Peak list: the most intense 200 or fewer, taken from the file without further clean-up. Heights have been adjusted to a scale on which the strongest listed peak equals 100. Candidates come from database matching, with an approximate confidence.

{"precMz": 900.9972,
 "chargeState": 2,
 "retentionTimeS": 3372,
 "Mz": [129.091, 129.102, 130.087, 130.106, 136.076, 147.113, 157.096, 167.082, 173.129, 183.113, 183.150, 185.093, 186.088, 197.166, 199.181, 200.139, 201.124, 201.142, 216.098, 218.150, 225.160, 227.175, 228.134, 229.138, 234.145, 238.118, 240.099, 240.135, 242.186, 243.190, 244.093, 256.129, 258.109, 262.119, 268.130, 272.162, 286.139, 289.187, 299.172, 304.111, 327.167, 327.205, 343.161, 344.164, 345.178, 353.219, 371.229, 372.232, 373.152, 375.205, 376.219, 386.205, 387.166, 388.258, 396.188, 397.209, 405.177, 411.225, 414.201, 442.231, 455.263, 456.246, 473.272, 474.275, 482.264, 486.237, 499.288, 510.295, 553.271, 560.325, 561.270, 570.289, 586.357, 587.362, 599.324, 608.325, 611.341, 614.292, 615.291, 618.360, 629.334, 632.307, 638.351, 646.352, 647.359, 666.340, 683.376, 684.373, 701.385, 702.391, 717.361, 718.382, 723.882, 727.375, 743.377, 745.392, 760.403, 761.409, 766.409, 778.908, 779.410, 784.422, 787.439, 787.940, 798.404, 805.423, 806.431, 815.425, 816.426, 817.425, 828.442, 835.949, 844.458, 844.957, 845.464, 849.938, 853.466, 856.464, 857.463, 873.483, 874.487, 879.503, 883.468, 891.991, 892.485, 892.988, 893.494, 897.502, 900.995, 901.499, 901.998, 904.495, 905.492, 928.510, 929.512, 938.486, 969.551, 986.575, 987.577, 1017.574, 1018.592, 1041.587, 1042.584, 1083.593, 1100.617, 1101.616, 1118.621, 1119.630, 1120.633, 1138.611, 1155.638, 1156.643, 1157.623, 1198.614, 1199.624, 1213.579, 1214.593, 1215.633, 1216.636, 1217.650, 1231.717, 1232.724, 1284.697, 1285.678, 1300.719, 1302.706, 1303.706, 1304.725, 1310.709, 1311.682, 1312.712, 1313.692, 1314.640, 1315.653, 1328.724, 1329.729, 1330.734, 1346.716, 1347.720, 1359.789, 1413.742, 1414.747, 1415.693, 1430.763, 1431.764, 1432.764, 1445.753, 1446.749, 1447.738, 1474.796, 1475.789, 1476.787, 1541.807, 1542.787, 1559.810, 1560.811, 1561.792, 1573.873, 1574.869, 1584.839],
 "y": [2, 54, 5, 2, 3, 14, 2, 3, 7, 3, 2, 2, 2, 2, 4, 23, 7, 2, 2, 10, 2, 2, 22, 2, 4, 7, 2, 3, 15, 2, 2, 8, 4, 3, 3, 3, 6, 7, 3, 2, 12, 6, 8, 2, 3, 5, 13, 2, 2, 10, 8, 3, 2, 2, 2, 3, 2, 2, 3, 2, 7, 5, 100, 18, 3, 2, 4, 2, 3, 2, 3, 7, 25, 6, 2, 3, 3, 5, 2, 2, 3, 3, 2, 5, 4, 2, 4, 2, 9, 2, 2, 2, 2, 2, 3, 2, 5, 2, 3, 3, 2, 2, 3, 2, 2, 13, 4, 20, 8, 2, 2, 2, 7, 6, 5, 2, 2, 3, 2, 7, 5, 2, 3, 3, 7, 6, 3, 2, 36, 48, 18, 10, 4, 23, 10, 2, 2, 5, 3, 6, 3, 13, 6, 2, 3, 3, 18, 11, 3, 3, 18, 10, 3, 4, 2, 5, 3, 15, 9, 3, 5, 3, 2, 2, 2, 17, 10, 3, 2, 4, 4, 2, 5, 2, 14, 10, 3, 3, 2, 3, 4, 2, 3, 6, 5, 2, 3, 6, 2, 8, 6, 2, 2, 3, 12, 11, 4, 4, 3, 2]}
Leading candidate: LKEQFNLLNDIPSAAK (0.99)
Modifications: none
Error: +0.9 ppm
Intensity explained: 75%
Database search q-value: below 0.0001
Neutral mass: 1799.980 Da
Marked peaks:
473.272  y5
129.102  y1-H2O
901.499  prec++ M+1
900.995  prec++
586.357  y6
200.139  y2-H2O
928.510  y9
228.134  int. NL
815.425  y8
901.998  prec++ M+2
474.275  y5 M+1
1155.638  y11
1302.706  y12
242.186  b2
1215.633  b10
1328.724  b11
147.113  y1
1041.587  y10
371.229  b3
327.167  int. PSAA
1559.810  y14
1560.811  y14 M+1
929.512  y9 M+1
375.205  int. FNL
218.150  y2
1329.729  b11 M+1
1156.643  y11 M+1
1303.706  y12 M+1
1216.636  b10 M+1
701.385  y7
376.219  y4
343.161  int. LND
816.426  y8 M+1
256.129  int. PSA
201.124  y2-NH3
892.485  prec-NH3++
289.187  y3
873.483  b7
455.263  y5-H2O
844.458  y15++
238.118  int. PSA-H2O
892.988  prec-NH3++ M+1
1430.763  y13
844.957  y15++ M+1
587.362  y6 M+1
1042.584  y10 M+1
646.352  b5
986.575  b8
130.087  y1-NH3
1431.764  y13 M+1
353.219  b3-H2O
845.464  y15++ M+2
760.403  b6
456.246  y5-NH3
874.487  b7 M+1
1413.742  y13-NH3
647.359  b5 M+1
1198.614  b10-NH3
258.109  int. EQ
199.181  int. LL-CO
683.376  y7-H2O
499.288  b4
743.377  b6-NH3
856.464  b7-NH3
893.494  prec-NH3++ M+2
1330.734  b11 M+2
1217.650  b10 M+2
1100.617  b9
482.264  b4-NH3
891.991  prec-H2O++
386.205  int. KEQ
1101.616  b9 M+1
1542.787  y14-NH3
262.119  int. FN
987.577  b8 M+1
608.325  b10++
272.162  y3-NH3
629.334  b5-NH3
167.082  int. PS-H2O
1138.611  y11-NH3
1541.807  y14-H2O
1414.747  y13-NH3 M+1
618.360  a5
240.099  int. EQ-H2O
798.404  y8-NH3
1285.678  y12-NH3
1300.719  a11
761.409  b6 M+1
857.463  b7-NH3 M+1
372.232  b3 M+1
1432.764  y13 M+2
130.106  y1-H2O M+1
1199.624  b10-NH3 M+1
405.177  int. EQF
227.175  int. LL
969.551  b8-NH3
225.160  b2-NH3
229.138  int. NL M+1
157.096  int. PS-CO
387.166  int. EQF-H2O
344.164  int. LND M+1
185.093  int. PS
702.391  y7 M+1
1083.593  b9-NH3
684.373  y7-H2O M+1
817.425  y8 M+2
243.190  b2 M+1
835.949  y15-NH3++
1310.709  b11-H2O
201.142  y2-H2O M+1
1284.697  y12-H2O

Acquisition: The sample material stems from Maribacter sp. MAR_2009_72. Sample conditions: strain: MAR_2009_72 (DSM 29384); material: cells; medium: HaHa_100V with 0.3 g/L casamino acids; treatment: galactose; dose: 2 g/L; time: harvest at OD600 0.25. The sample was digested using trypsin. Instrument: Q Exactive HF; fragmentation: HCD.